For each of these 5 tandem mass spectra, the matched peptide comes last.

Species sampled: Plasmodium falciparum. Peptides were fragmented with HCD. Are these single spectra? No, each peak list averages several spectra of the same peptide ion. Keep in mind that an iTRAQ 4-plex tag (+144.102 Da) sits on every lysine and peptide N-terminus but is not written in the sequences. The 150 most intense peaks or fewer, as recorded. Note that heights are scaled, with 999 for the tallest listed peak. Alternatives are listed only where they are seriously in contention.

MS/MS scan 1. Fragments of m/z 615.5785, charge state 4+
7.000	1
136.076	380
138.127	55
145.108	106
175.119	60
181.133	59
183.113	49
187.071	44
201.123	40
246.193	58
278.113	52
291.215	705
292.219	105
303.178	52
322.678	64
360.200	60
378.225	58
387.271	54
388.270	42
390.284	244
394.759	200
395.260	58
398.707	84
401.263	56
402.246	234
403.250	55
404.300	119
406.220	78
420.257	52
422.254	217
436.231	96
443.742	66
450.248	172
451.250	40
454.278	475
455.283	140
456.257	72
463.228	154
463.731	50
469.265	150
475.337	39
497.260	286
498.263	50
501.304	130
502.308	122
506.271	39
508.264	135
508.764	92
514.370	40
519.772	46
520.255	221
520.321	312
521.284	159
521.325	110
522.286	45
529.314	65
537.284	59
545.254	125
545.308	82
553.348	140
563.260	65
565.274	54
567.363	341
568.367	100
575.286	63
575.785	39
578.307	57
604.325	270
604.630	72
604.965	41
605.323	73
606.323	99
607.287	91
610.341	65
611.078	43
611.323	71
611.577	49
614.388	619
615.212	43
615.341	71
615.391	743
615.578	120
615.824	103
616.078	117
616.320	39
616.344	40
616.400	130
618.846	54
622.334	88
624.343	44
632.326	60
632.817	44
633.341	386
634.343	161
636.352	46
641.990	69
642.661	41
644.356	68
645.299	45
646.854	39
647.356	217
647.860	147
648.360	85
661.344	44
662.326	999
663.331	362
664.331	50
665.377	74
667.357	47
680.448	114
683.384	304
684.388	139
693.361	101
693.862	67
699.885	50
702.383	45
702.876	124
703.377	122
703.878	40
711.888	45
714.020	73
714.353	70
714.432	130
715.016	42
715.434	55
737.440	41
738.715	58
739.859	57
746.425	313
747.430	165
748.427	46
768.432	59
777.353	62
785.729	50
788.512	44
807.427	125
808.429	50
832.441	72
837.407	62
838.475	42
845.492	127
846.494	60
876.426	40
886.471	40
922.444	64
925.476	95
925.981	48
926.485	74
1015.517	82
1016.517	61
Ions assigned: 175.12 [y1], 387.27 [y3], 788.51 [y5], 394.76 [y5(2+)], 545.31 [y7(2+)], 618.85 [y8(2+)], 647.36 [y9(2+)], 832.44 [y12(2+)], 360.20 [b2], 497.26 [b3], 610.34 [b4], 667.36 [b5], 398.71 [b6(2+)], 463.23 [b7(2+)], 519.77 [b8(2+)], 702.38 [y10-18(2+)], 702.88 [y10-17(2+)], 575.29 [b9-17(2+)], 469.27 [a3], 611.08 [precursor-18(4+)], 611.32 [precursor-17(4+)], 615.58 [precursor(4+)], 145.11 [whole tag], 395.26 [y5(2+)+i], 463.73 [b7(2+)+i], 498.26 [b3+i], 575.79 [b9-17(2+)+i], 611.58 [precursor-17(4+)+i], 615.82 [precursor(4+)+i], 616.08 [precursor(4+)+2i], 616.32 [precursor(4+)+3i], 647.86 [y9(2+)+i], 648.36 [y9(2+)+2i], 703.38 [y10-17(2+)+i], 703.88 [y10-17(2+)+2i]
Top candidate: SQHLGEELQGFWDKEVLR (confidence 99%)
Molecular formula: C105[13C]6H171N29[15N]2O32
Theoretical neutral mass: 2458.2848 Da

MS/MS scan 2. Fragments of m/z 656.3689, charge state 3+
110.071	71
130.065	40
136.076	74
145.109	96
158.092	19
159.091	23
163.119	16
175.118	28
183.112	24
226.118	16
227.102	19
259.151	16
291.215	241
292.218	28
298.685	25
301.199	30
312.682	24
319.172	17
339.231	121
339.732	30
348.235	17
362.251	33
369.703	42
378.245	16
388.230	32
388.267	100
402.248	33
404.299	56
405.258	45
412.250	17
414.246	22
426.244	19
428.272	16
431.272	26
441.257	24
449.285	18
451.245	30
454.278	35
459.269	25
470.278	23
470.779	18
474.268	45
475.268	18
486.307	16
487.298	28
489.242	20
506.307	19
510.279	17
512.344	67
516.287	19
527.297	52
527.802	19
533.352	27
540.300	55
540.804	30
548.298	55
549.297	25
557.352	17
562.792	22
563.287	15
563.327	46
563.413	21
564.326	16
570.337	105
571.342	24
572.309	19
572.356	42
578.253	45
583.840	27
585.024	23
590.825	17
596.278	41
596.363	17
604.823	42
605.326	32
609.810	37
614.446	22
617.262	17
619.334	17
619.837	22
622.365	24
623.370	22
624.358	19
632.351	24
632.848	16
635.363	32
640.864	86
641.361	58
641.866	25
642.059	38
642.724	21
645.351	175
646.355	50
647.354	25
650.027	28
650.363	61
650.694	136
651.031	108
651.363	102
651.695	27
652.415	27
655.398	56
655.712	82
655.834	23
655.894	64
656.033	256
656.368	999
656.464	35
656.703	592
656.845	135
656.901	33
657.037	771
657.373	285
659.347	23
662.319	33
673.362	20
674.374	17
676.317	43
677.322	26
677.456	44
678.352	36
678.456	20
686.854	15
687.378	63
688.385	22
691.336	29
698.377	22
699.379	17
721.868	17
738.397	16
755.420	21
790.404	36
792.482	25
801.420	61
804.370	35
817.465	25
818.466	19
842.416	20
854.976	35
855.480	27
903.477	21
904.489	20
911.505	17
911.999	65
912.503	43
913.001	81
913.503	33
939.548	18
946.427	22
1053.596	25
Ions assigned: 291.22 [y1], 405.26 [y2], 677.46 [y3], 339.23 [y3(2+)], 792.48 [y4], 939.55 [y5], 470.28 [y5(2+)], 1053.60 [y6], 527.30 [y6(2+)], 583.84 [y7(2+)], 640.86 [y8(2+)], 698.38 [y9(2+)], 854.98 [y12(2+)], 259.15 [b1], 459.27 [b3], 572.36 [b4], 687.38 [b5], 801.42 [b6], 388.23 [y2-17], 632.35 [y8-17(2+)], 441.26 [b3-18], 431.27 [a3], 650.36 [precursor-18(3+)], 650.69 [precursor-17(3+)], 656.37 [precursor(3+)], 489.24 [internal-NINF], 145.11 [whole tag], 292.22 [y1+i], 339.73 [y3(2+)+i], 470.78 [y5(2+)+i], 527.80 [y6(2+)+i], 632.85 [y8-17(2+)+i], 641.36 [y8(2+)+i], 641.87 [y8(2+)+2i], 651.03 [precursor-17(3+)+i], 651.36 [precursor-17(3+)+2i], 651.70 [precursor-17(3+)+3i], 656.70 [precursor(3+)+i], 657.04 [precursor(3+)+2i], 657.37 [precursor(3+)+3i], 678.46 [y3+i], 688.39 [b5+i], 855.48 [y12(2+)+i]
Top candidate: NSILDNINFDKNK (confidence 99%)
Molecular formula: C78[13C]9H143N22[15N]3O26
Theoretical neutral mass: 1966.0849 Da

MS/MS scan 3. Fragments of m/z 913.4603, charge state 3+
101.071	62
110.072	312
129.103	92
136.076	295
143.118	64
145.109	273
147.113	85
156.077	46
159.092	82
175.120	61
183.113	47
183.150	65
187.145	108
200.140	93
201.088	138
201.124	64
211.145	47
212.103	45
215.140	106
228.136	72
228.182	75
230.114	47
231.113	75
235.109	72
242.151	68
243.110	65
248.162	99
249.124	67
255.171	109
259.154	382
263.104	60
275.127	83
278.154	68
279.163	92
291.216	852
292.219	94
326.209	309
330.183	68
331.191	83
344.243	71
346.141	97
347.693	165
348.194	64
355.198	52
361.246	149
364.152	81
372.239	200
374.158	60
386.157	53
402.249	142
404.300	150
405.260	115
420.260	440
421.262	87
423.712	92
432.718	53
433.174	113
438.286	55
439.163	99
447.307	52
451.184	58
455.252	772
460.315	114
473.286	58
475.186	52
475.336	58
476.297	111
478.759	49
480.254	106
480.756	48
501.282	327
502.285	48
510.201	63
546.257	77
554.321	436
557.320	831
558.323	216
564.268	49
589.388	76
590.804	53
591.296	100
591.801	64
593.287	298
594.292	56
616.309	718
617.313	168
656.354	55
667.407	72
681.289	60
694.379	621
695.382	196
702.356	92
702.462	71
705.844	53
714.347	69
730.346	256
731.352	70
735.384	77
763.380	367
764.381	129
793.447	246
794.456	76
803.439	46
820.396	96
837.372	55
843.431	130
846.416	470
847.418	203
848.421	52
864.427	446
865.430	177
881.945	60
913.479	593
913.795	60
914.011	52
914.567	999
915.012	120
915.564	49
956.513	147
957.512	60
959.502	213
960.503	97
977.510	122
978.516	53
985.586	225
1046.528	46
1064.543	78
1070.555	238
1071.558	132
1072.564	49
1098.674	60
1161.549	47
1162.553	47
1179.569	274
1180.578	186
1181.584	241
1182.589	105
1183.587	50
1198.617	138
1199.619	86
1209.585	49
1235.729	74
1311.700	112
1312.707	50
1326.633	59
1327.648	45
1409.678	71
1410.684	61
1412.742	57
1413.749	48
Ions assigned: 291.22 [y1], 420.26 [y2], 557.32 [y3], 279.16 [y3(2+)], 694.38 [y4], 347.69 [y4(2+)], 793.45 [y5], 956.51 [y6], 478.76 [y6(2+)], 1070.56 [y7], 1198.62 [y8], 1311.70 [y9], 656.35 [y9(2+)], 1412.74 [y10], 259.15 [b1], 372.24 [b2], 501.28 [b3], 616.31 [b4], 763.38 [b5], 864.43 [b6], 977.51 [b7], 1064.54 [b8], 1179.57 [b9], 1326.63 [b10], 402.25 [y2-18], 1181.58 [y8-17], 590.80 [y8-18(2+)], 591.30 [y8-17(2+)], 846.42 [b6-18], 959.50 [b7-18], 1046.53 [b8-18], 1162.55 [b9-17], 1409.68 [b11-18], 344.24 [a2], 473.29 [a3], 735.38 [a5], 183.11 [internal-IS-18], 187.15 [internal-TI-28], 201.12 [internal-IS], 215.14 [internal-TI], 231.11 [internal-FT-18], 235.11 [internal-DF-28], 242.15 [internal-IQ], 243.11 [internal-QN], 249.12 [internal-FT], 263.10 [internal-DF], 275.13 [internal-HH], 346.14 [internal-DFT-18], 364.15 [internal-DFT], 451.18 [internal-SDFT], 101.07 [imm(Q)], 110.07 [imm(H)], 136.08 [imm(Y)], 145.11 [whole tag], 292.22 [y1+i], 348.19 [y4(2+)+i], 421.26 [y2+i], 502.29 [b3+i], 558.32 [y3+i], 591.80 [y8-17(2+)+i], 617.31 [b4+i], 695.38 [y4+i], 764.38 [b5+i], 794.46 [y5+i], 847.42 [b6-18+i], 848.42 [b6-18+2i], 865.43 [b6+i], 957.51 [y6+i], 960.50 [b7-18+i], 978.52 [b7+i], 1071.56 [y7+i], 1072.56 [y7+2i], 1180.58 [b9+i], 1182.59 [y8-17+i], 1183.59 [y8-17+2i], 1199.62 [y8+i], 1312.71 [y9+i], 1327.65 [b10+i], 1410.68 [b11-18+i], 1413.75 [y10+i]
Top candidate: NIEDFTISDFTIQNYVHHEK (confidence 99%)
Molecular formula: C118[13C]6H184N30[15N]2O38
Theoretical neutral mass: 2737.3591 Da

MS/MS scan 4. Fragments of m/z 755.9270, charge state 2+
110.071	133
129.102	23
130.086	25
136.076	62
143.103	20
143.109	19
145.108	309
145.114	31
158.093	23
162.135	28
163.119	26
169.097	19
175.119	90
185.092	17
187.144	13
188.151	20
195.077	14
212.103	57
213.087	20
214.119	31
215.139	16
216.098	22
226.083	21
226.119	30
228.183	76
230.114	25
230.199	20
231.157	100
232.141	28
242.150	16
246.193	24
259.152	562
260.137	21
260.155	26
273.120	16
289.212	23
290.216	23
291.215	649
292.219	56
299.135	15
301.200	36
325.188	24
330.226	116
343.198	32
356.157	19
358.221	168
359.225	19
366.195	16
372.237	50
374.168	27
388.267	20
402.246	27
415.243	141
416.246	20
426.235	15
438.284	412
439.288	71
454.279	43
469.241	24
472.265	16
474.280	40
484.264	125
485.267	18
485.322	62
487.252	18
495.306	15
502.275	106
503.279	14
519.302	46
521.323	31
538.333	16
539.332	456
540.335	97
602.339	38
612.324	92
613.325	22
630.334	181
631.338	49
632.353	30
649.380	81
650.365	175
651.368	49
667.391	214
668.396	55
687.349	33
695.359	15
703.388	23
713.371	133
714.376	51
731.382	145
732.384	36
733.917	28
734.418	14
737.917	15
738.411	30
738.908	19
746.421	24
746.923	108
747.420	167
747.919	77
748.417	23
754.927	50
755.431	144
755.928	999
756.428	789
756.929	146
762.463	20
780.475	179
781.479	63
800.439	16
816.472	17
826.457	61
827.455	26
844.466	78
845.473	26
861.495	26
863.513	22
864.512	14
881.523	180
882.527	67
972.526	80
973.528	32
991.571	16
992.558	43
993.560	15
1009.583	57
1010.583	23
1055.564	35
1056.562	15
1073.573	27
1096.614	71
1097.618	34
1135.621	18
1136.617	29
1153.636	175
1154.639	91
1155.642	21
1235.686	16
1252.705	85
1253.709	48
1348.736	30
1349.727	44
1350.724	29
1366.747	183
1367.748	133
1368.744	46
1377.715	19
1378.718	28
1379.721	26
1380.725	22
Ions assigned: 291.22 [y1], 438.28 [y2], 539.33 [y3], 667.39 [y4], 780.48 [y5], 881.52 [y6], 1009.58 [y7], 1096.61 [y8], 1153.64 [y9], 1252.71 [y10], 259.15 [b1], 358.22 [b2], 415.24 [b3], 502.28 [b4], 630.33 [b5], 731.38 [b6], 844.47 [b7], 972.53 [b8], 1073.57 [b9], 521.32 [y3-18], 649.38 [y4-18], 650.37 [y4-17], 762.46 [y5-18], 863.51 [y6-18], 991.57 [y7-18], 992.56 [y7-17], 1135.62 [y9-18], 1136.62 [y9-17], 1235.69 [y10-17], 484.26 [b4-18], 612.32 [b5-18], 713.37 [b6-18], 826.46 [b7-18], 1055.56 [b9-18], 231.16 [a1], 330.23 [a2], 474.28 [a4], 602.34 [a5], 703.39 [a6], 816.47 [a7], 746.92 [precursor-18(2+)], 747.42 [precursor-17(2+)], 755.93 [precursor(2+)], 187.14 [internal-TL-28], 212.10 [internal-QT-18], 215.14 [internal-TL], 216.10 [internal-SQ], 230.11 [internal-QT], 242.15 [internal-LQ], 273.12 [internal-GSQ], 325.19 [internal-QTL-18], 343.20 [internal-QTL], 374.17 [internal-GSQT], 145.11 [whole tag], 260.16 [b1+i], 292.22 [y1+i], 359.23 [b2+i], 416.25 [b3+i], 439.29 [y2+i], 485.27 [b4-18+i], 503.28 [b4+i], 540.34 [y3+i], 613.33 [b5-18+i], 631.34 [b5+i], 651.37 [y4-17+i], 668.40 [y4+i], 714.38 [b6-18+i], 732.38 [b6+i], 747.92 [precursor-17(2+)+i], 748.42 [precursor-17(2+)+2i], 756.43 [precursor(2+)+i], 756.93 [precursor(2+)+2i], 781.48 [y5+i], 827.46 [b7-18+i], 845.47 [b7+i], 864.51 [y6-18+i], 882.53 [y6+i], 973.53 [b8+i], 993.56 [y7-17+i], 1010.58 [y7+i], 1056.56 [b9-18+i], 1097.62 [y8+i], 1154.64 [y9+i], 1155.64 [y9+2i], 1253.71 [y10+i]
Top candidate: NVGSQTLQTFK (confidence 99%)
Molecular formula: C61[13C]6H111N17[15N]2O20
Theoretical neutral mass: 1509.8395 Da

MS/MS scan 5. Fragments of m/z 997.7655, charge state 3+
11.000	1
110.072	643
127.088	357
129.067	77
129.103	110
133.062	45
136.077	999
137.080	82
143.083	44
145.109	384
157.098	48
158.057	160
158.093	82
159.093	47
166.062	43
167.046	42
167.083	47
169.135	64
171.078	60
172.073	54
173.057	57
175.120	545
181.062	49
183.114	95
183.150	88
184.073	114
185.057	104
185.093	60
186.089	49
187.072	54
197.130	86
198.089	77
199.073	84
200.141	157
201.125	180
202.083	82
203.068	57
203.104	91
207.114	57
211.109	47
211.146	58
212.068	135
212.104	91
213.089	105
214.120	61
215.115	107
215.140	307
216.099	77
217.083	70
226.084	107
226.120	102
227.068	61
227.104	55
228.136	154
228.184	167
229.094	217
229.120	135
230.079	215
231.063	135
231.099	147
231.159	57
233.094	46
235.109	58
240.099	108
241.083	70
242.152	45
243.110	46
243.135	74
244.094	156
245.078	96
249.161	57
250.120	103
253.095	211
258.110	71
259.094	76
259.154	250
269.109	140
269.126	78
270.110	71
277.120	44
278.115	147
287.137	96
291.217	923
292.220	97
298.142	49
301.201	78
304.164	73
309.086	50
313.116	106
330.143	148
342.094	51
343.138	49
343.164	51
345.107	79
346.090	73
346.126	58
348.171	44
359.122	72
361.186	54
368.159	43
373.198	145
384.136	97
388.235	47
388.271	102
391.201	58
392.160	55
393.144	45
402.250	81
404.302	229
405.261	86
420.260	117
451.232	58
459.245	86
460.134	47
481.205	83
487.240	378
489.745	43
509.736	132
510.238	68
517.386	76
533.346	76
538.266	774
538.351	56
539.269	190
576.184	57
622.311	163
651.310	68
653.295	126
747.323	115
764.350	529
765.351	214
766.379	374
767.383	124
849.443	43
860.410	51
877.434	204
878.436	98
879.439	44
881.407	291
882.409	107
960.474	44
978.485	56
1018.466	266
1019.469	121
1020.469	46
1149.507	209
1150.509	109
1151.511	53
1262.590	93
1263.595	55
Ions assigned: 175.12 [y1], 304.16 [y2], 451.23 [y3], 226.12 [y3(2+)], 538.27 [y4], 653.30 [y5], 766.38 [y6], 881.41 [y7], 1018.47 [y8], 509.74 [y8(2+)], 1149.51 [y9], 1262.59 [y10], 259.15 [b1], 373.20 [b2], 487.24 [b3], 764.35 [b5], 877.43 [b6], 978.49 [b7], 158.09 [y1-17], 287.14 [y2-17], 747.32 [b5-17], 860.41 [b6-17], 960.47 [b7-18], 231.16 [a1], 459.25 [a3], 849.44 [a6], 185.06 [internal-DS-18], 197.13 [internal-IT-18], 200.14 [internal-NI-28], 201.13 [internal-DL-28], 202.08 [internal-DN-28], 203.07 [internal-DS], 203.10 [internal-TE-28], 207.11 [internal-SF-28], 213.09 [internal-TE-18], 215.14 [internal-IT], 217.08 [internal-ED-28], 227.07 [internal-ED-18], 228.14 [internal-NI], 229.09 [internal-NN], 229.12 [internal-DL], 230.08 [internal-DN], 231.06 [internal-DD], 231.10 [internal-TE], 235.11 [internal-SF], 245.08 [internal-ED], 250.12 [internal-NY-28], 253.10 [internal-HD], 269.11 [internal-MH], 277.12 [internal-FE], 278.12 [internal-NY], 345.11 [internal-DDN], 346.09 [internal-DDD], 346.13 [internal-TED], 384.14 [internal-MHD], 391.20 [internal-YNI], 392.16 [internal-NNY], 393.14 [internal-DNY], 460.13 [internal-DDDN], 481.21 [internal-HDLD], 110.07 [imm(H)], 136.08 [imm(Y)], 145.11 [whole tag], 137.08 [imm(Y)+i], 510.24 [y8(2+)+i], 539.27 [y4+i], 765.35 [b5+i], 767.38 [y6+i], 878.44 [b6+i], 879.44 [b6+2i], 882.41 [y7+i], 1019.47 [y8+i], 1020.47 [y8+2i], 1150.51 [y9+i], 1151.51 [y9+2i], 1263.60 [y10+i]
Top candidate: NNNYNITEDDDNYLMHDLDSFER (confidence 99%)
Molecular formula: C123[13C]3H183N34[15N]O48S
Theoretical neutral mass: 2990.2746 Da